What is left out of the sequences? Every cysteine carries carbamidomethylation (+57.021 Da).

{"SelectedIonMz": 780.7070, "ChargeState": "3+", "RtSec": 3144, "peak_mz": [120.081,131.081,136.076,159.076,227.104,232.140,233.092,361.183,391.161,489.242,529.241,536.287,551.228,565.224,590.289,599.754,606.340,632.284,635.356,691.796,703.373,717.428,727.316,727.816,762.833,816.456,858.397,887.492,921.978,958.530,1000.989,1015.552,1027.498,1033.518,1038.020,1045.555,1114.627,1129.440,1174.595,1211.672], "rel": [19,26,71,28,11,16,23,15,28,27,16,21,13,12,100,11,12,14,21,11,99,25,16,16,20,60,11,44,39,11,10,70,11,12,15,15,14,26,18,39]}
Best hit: SAYCP(ox)YSHFPVGAALLTQEGR (prob. 0.20); or SAYCPYSH(ox)FPVGAALLTQEGR (prob. 0.15)
Explained peaks, assuming the first: 120.081 F immonium | 131.081 a2 | 136.076 Y immonium | 159.076 b2 | 232.140 y2 | 361.183 y3 | 489.242 y4 | 565.224 b9 2+ | 590.289 y5 | 606.340 y12 2+ | 691.796 b12 2+ | 703.373 y6 | 727.316 b13 2+ | 727.816 b13 2+ isotope | 762.833 b14 2+ | 816.456 y7 | 887.492 y8 | 958.530 y9 | 1000.989 y18-H2O 2+ | 1015.552 y10 | 1114.627 y11 | 1129.440 b9 | 1211.672 y12

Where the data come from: The specimen is from Homo sapiens. The study compares the proteomes of primary human blood monocyte-derived macrophages with the macrophage-like cell line models THP-1 and BLaER1. Cells were left untreated or stimulated with IFN-gamma or IL-4 for 6, 24 or 48 hours and analysed by label-free proteomics alongside metabolic assays. These runs are primary macrophages from one donor, IFN-gamma-stimulated or untreated at 48 hours. Recorded for this sample: material: PBMC-derived macrophages; treatment: IFN-gamma; dose: 10 ng/mL; time: 48 h; medium: RPMI-1640 with 5% human serum and M-CSF. The proteins were cleaved with trypsin. MS2 spectra: HCD, acquired on Orbitrap Exploris 480.